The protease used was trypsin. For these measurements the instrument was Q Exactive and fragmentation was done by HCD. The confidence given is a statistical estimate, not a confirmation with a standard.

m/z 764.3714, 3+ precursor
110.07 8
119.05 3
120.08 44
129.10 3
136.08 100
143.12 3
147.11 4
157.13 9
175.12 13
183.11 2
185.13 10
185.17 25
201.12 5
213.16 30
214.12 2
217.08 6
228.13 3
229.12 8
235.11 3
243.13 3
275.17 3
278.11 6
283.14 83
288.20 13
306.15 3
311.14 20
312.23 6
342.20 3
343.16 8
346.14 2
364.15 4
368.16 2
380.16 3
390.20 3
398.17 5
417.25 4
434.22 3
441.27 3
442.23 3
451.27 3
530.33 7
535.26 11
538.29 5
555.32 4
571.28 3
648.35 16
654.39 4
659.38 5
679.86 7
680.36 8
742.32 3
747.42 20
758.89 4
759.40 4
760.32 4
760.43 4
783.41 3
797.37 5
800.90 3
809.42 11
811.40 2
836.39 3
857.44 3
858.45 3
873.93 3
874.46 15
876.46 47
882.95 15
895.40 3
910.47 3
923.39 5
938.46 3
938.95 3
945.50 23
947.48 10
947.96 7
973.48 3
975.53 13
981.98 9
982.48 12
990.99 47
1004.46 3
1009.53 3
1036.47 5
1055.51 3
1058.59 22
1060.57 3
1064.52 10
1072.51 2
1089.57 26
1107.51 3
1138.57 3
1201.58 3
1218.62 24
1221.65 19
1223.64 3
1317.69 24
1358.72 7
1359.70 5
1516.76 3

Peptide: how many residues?
19 residues.

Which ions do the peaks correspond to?
y1 +R at 175.12 | y2 +I at 288.20 | y3 +E at 417.25 | y4 +L at 530.33 | y5 +E at 659.38 | y6 +T at 760.43 | y7 +N at 874.46 | y8 +A at 945.50 | y9 +L at 1058.59 | y10 +Y at 1221.65 | y11 +H at 1358.72 | y11++ at 679.86 | y13 +GT at 1516.76 | y13++ at 758.89 | y14++ +T at 809.42 | y15++ +F at 882.95 | y16++ +E at 947.48 | y17++ +S at 990.99 | y18++ +F at 1064.52 | b2 +YF at 311.14 | b3 +S at 398.17 | y7-NH3 at 857.44 | y14-NH3++ at 800.90 | y15-H2O++ at 873.93 | y16-H2O++ at 938.46 | y16-NH3++ at 938.95 | y17-H2O++ at 981.98 | y17-NH3++ at 982.48 | y18-H2O++ at 1055.51 | b3-H2O at 380.16 | a2 at 283.14 | internal LA-CO at 157.13 | internal LA at 185.13 | internal SE at 217.08 | internal FS at 235.11 | internal EL at 243.13 | internal FSE-H2O at 346.14 | internal FSE at 364.15 | imm H at 110.07 | imm F at 120.08 | imm Y at 136.08 | y11++ isotope at 680.36 | y13++ isotope at 759.40

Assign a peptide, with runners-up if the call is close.
YFSEFTGTHYLANTELEIR
Certainty: 0.99
Other candidates: none in contention